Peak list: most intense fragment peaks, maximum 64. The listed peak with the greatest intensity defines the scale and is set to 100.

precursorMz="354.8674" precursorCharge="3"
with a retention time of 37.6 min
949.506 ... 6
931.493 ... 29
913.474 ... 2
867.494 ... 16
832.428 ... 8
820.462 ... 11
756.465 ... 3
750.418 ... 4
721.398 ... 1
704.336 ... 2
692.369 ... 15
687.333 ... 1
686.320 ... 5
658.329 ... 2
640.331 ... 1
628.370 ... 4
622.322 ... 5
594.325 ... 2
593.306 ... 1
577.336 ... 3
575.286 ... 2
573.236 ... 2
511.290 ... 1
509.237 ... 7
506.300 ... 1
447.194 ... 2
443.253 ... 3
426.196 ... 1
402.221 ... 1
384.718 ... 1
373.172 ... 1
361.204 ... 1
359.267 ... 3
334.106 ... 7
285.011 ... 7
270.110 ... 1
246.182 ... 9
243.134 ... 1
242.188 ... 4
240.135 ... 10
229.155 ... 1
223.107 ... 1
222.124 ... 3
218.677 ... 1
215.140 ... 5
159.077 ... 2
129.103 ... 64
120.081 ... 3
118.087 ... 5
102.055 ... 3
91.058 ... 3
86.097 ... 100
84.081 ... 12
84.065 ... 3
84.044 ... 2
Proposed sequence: IEKDAM(+15.99)IKV
Match confidence: near certain, 99%
Chemical formula: C46H83N11O15S; Matched intensity: 60%; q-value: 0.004; Neutral mass: 1061.580 Da; Order taken from the database: none
Ion assignments:
118.087: y1
246.182: y2
359.267: y3
506.300: y4
577.336: y5
692.369: y6
820.462: y7
949.506: y8
243.134: b2
704.336: b6
229.155: y2-NH3
628.370: y6-CH4SO
756.465: y7-CH4SO
402.221: y7-NH3^2
931.493: y8-H2O
640.331: b6-CH4SO
686.320: b6-H2O
215.140: a2
242.188: int(IK)
334.106: int(DAM(+15.99))
373.172: int(EKD)
447.194: int(DAM(+15.99)I)
84.044: E-H2O immonium
84.081: K-NH3 immonium
86.097: L/I immonium
102.055: E immonium

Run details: The sample was taken from Homo sapiens. The sample: extract: MHC class I immunoprecipitated peptides. Protease digestion: not performed. Run on orbitrap.